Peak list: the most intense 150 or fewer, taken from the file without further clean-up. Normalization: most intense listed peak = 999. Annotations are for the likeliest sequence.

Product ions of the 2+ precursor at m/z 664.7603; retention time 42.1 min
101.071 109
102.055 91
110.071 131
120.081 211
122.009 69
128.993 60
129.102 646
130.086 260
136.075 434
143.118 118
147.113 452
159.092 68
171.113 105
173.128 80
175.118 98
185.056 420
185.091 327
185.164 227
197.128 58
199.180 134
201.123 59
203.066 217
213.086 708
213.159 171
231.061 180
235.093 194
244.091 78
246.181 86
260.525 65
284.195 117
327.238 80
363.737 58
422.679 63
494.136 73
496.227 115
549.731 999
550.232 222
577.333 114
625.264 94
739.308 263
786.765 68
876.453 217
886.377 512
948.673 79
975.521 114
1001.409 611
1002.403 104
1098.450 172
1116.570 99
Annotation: immonium E 102.055, immonium F 120.081, y1-H2O 129.102, y1-NH3 130.086, y1 147.113, int. TV-CO 173.128, int. DP-CO 185.091, int. TV 201.123, a2 203.066, int. DP 213.086, b2 231.061, int. NE 244.091, y2 246.181, int. NEC[+45.9877]T 494.136, y4 496.227, y9^2 549.731, y9^2 isotope 550.232, y5 625.264, y6 739.308, y7 886.377, y8 1001.409, y9 1098.450
Possible identities:
  DDPDFNEC[+45.9877]TVK - 99%
PTMs: methylthio (MMTS) blocking on C8
Bond coverage: 8 of 10
Further peaks fit a co-eluting peptide: LGLAVGQNPGYLK, 2+, precursor 665.38. Ions: b2 171.113, b3 284.195, y5 577.333, y8 876.453, y9 975.521

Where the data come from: The material is from Diaphorina citri. The protease used was trypsin. Spectrometer: Q Exactive.